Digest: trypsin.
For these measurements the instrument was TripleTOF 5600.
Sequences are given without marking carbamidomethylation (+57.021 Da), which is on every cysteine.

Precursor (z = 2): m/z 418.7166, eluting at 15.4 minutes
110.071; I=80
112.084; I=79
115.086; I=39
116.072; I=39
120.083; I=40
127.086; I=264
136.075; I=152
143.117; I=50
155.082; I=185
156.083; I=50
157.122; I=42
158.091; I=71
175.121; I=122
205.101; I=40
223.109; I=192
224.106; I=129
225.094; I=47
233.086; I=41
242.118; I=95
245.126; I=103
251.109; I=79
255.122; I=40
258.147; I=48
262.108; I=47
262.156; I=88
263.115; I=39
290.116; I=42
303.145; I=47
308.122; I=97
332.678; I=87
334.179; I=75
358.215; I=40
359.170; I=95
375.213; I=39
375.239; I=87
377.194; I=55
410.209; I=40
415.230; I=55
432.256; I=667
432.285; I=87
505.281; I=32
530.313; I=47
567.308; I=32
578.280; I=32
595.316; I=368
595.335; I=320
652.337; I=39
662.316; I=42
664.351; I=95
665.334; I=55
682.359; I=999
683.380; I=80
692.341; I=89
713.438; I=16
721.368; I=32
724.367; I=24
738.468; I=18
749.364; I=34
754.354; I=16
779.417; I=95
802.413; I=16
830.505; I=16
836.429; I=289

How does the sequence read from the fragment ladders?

The precursor sits at m/z 418.7166 with charge 2+, so the neutral mass is 835.419 Da.

y ladder (C-terminus first), start = water + proton (19.018):
y1 175.121: +156.103 = R
y2 262.156: +87.035 = S
y3 375.239: +113.083 = L/I
y4 432.256: +57.017 = G
y5 595.316: +163.060 = Y
y6 682.359: +87.043 = S
y7 779.417: +97.058 = P
From the last y ion to the intact peptide (MH+): 57.01 = G

From the N-terminus, the b series, with one proton (1.007) as its origin:
b2 155.082: +154.075 = possibly G + P (order not shown)
b3 242.118: +87.036 = S
b? 662.316: +420.198 = a stretch that the mass alone does not identify
(MH+ - H2O) less the final b ion: 156.10 = R

Match: GPSYGLSR, calculated mass 835.419 Da. Note that the steps do not separate L from I.

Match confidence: high
Peaks accounted for:
mz,ion
127.086,a2
136.075,Imm-Y
155.082,b2
158.091,y1-NH3
175.121,y1
224.106,b3-H2O
242.118,b3
245.126,y2-NH3
258.147,int. GLS
262.156,y2
332.678,y6-H2O 2+
334.179,int. YGL
358.215,y3-NH3
375.239,y3
410.209,p-NH3 2+
415.230,y4-NH3
432.256,y4
595.316,y5
662.316,b7
664.351,y6-H2O
665.334,y6-NH3
682.359,y6
779.417,y7
836.429,p